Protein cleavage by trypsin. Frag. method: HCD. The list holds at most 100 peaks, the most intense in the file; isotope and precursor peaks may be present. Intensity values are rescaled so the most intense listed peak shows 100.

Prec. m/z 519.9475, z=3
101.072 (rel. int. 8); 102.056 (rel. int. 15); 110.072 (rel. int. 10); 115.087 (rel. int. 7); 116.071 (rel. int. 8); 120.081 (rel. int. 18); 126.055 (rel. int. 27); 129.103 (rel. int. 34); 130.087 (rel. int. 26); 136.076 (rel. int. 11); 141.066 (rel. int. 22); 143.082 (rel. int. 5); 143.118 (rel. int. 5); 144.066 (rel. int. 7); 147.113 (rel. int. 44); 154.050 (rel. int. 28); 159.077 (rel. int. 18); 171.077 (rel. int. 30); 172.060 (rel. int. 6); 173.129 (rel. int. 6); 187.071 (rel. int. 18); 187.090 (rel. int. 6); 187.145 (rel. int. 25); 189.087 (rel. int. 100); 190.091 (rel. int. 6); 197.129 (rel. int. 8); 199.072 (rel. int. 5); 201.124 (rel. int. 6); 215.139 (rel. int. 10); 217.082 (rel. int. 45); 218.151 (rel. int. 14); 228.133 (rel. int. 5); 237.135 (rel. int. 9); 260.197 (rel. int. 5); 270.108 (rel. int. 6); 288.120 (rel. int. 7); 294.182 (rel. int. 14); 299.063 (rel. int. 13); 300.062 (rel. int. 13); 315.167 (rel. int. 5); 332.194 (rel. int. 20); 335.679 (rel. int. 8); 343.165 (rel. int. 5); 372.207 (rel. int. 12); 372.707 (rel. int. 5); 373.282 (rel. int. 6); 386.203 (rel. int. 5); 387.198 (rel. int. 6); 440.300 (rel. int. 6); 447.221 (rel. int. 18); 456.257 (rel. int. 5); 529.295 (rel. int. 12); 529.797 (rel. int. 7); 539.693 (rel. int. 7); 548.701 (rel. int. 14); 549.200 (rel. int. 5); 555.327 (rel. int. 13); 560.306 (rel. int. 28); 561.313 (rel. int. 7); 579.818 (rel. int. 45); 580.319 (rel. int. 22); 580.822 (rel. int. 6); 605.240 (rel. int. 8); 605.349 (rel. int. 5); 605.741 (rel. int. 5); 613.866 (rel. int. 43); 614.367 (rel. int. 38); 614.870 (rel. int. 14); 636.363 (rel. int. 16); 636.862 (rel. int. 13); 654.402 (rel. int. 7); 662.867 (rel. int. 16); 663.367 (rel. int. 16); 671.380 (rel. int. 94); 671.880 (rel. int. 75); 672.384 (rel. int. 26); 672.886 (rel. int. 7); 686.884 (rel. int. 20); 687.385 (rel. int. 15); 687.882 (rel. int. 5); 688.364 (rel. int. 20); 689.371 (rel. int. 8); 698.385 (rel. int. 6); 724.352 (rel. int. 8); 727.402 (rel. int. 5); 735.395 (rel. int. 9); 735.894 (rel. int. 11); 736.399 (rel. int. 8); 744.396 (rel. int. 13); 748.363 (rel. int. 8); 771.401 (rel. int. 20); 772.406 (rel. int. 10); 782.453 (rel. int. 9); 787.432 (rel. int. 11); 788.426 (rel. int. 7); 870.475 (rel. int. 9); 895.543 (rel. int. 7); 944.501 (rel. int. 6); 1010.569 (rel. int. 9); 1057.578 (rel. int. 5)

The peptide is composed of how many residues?
14 residues.

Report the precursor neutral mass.
In daltons, 1556.821, from (m/z − 1.00728) × 3.

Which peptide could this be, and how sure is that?
SEN[Deamidated]ARLVVQIDNAK
ID confidence: near certain
Runners-up: none

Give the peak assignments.
y1 147.113
y2 218.151
y3 332.194
y4 447.221
y5 560.306
y6 688.364
y7 787.432
y11^2 613.866
y12^2 671.380
b2 217.082
b7 771.401
b7^2 386.203
b8 870.475
y1-H2O 129.103
y1-NH3 130.087
y2-NH3 201.124
y3-NH3 315.167
y6-H2O^2 335.679
y11-NH3^2 605.349
y12-NH3^2 662.867
b2-H2O 199.072
a2 189.087
internal N[Deamidated]A-CO 159.077
internal N[Deamidated]A 187.071
internal VQ 228.133
internal ARLV 440.300
internal N[Deamidated]ARL 456.257
immonium Q 101.072
immonium E 102.056
a2+i 190.091
y5+i 561.313
y11^2+i 614.367
y11^2+2i 614.870
y12-NH3^2+i 663.367
y12^2+i 671.880
y12^2+2i 672.384
y12^2+3i 672.886
y6+i 689.371
b7+i 772.406

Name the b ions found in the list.
b2, b7 and b8.

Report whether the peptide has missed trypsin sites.
Missed cleavage count: 1; located after R5.